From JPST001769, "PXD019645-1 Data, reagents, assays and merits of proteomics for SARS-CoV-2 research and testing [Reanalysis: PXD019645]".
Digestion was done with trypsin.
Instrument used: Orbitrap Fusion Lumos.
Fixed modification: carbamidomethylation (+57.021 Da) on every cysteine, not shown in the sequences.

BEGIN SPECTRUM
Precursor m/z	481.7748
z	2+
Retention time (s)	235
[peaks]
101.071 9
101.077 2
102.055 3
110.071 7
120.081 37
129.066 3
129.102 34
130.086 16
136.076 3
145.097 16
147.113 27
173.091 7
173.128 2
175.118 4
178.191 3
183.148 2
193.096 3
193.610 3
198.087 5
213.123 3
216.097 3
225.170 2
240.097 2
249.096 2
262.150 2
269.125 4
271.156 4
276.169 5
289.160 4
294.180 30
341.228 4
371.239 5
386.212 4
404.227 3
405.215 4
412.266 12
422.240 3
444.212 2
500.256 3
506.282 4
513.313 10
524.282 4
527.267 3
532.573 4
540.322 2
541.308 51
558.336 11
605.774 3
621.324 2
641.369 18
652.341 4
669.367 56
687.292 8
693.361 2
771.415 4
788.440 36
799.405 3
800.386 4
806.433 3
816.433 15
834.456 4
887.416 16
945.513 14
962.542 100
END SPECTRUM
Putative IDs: {"RLAAEQFK": "near certain"}
Modified residues: none
Elemental formula: C43H71N13O12
Calculated mass: 961.5345 Da
Precursor error: +0.6 ppm
Explained intensity: 74%
Annotated peaks: 101.071 Imm-Q, 102.055 Imm-E, 120.081 Imm-F, 129.102 y1-18, 130.086 y1-17, 147.113 y1, 262.150 b5-18^2, 271.156 b5^2, 276.169 y2-18, 294.180 y2, 341.228 b3, 404.227 y3-18, 405.215 y3-17, 412.266 b4, 422.240 y3, 513.313 a5, 524.282 b5-17, 541.308 b5, 641.369 a6, 652.341 b6-17, 669.367 b6, 693.361 y6, 788.440 a7, 799.405 b7-17, 806.433 y7, 816.433 b7, 962.542 precursor